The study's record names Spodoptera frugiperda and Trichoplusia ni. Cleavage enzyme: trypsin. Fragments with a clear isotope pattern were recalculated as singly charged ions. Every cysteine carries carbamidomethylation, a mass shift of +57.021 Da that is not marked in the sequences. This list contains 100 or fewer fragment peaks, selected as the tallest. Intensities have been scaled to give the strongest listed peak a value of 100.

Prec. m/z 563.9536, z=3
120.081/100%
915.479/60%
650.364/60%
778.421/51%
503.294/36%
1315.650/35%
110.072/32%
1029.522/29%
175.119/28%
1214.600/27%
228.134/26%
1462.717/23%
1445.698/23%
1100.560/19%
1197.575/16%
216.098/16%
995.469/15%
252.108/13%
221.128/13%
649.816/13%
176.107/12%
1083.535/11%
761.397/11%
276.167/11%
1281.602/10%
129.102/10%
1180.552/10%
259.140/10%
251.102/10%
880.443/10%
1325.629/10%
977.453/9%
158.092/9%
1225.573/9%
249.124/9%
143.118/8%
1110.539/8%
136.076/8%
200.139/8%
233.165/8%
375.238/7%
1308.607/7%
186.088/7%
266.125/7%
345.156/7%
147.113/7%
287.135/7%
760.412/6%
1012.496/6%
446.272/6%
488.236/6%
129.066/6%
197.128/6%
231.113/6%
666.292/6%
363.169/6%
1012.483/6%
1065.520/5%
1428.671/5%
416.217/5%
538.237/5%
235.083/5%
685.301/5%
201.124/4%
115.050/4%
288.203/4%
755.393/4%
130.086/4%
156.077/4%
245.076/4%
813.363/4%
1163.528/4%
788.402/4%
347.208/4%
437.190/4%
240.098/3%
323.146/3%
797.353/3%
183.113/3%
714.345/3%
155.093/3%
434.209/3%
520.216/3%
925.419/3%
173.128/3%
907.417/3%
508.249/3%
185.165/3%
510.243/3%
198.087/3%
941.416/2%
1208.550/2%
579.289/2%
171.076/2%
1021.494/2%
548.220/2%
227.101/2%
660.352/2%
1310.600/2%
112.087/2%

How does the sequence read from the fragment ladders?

The precursor sits at m/z 563.9536 with charge 3+, so the neutral mass is 1688.839 Da.

Reading the y ions from the C-terminus, with water plus a proton (19.018) as the start:
y1 175.119: +156.101 = R
y2 276.167: +101.048 = T
y3 375.238: +99.071 = V
y4 446.272: +71.034 = A
y5 503.294: +57.022 = G
y6 650.364: +147.070 = F
y7 778.421: +128.057 = Q
y8 915.479: +137.058 = H
y9 1029.522: +114.043 = N
y10 1100.560: +71.038 = A
y11 1214.600: +114.040 = N
y12 1315.650: +101.050 = T
y13 1462.717: +147.067 = F
MH+ - last y ion: 227.13 = a gap that could be A + R, or L/I + N, or Q + V

b series, read from the N-terminus, beginning at a proton (1.007):
b(n) 115.050: +114.043 = perhaps N, or G + G
b(n) 228.134: +113.084 = L/I

Result: <gap 114.043>LFTNANHQFGAVTR, incomplete where a mass is shown. L = Leu or Ile.

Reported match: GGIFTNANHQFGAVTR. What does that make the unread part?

114.043 Da is GG, whose residues add up to 114.043.
Peptide mass: 1688.838 Da (calculated).

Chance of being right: 99%
Assignments: immonium H 110.07; immonium R-NH3 112.09; b2 115.05; immonium F 120.08; int. GA 129.07; y1-NH3 158.09; int. VT-CO 173.13; y1 175.12; int. VT-H2O 183.11; int. NA 186.09; int. TN-H2O 198.09; a3 200.14; int. VT 201.12; int. TN 216.10; int. FT-CO 221.13; b3 228.13; int. FT-H2O 231.11; int. FT 249.12; int. NH 252.11; y2-NH3 259.14; int. HQ 266.13; y2 276.17; int. TNA 287.14; int. ANH 323.15; int. FTN-H2O 345.16; int. FTN 363.17; y3 375.24; int. NANH 437.19; y4 446.27; y5 503.29; y12-NH3++ 649.82; y6 650.36; y7-H2O 760.41; y7-NH3 761.40; y7 778.42; y14++ 788.40; y8 915.48; y9-NH3 1012.50; y9 1029.52; y10-NH3 1083.54; y10 1100.56; y11-NH3 1197.58; y11 1214.60; y12 1315.65; y13-NH3 1445.70; y13 1462.72